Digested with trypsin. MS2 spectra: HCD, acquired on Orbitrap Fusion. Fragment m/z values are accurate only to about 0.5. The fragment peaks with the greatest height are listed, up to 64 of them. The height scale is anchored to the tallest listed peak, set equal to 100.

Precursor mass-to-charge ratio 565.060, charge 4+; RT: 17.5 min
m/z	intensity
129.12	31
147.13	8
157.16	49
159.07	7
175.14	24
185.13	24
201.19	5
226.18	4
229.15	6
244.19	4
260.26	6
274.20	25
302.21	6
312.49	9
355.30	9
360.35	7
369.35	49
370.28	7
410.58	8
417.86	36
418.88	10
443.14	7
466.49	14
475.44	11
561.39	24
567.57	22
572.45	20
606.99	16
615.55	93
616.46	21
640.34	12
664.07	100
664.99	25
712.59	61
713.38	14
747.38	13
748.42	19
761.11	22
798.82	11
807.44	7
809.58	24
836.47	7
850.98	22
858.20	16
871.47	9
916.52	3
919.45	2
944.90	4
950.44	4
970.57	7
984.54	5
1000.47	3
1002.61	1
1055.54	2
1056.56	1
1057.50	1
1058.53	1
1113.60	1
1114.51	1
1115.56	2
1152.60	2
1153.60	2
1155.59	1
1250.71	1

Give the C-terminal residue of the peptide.
Arginine, symbol R.

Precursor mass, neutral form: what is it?
2256.211 Da; that is (m/z − 1.00728) times 4.

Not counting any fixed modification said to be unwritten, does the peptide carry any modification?
No modification to report.

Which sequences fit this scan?
ALDDKPPPPPPPVGNRPSIHR [very high, 99%]

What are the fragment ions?
a2 or y1-H2O at 157.16 | y1 at 175.14 | b2 at 185.13 | b7^2 at 369.35 | y11^3 at 410.58 | b8^2 at 417.86 | y12^3 at 443.14 | b9^2 at 466.49 | y13^3 at 475.44 | y16^3 at 572.45 | y11^2 at 615.55 | b6 at 640.34 | y12^2 at 664.07 | y13^2 at 712.59 | b15^2 or y6-H2O at 747.38 | y6-NH3 at 748.42 | y14^2 at 761.11 | y15^2 at 809.58 | y16^2 at 858.20 | y8-NH3 at 919.45 | y18-H2O^2 at 970.57

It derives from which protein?
WAS/WASL-interacting protein family member 1 (WIPF1, O43516), residues 259 to 279.

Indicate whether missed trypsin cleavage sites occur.
Zero.

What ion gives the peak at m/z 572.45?
mz=572.45; ion=y16^3; description=the last 16 residues (PPPPPPPVGNRPSIHR), charge 3+

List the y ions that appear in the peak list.
y1, y11, y12, y13, y14, y15 and y16.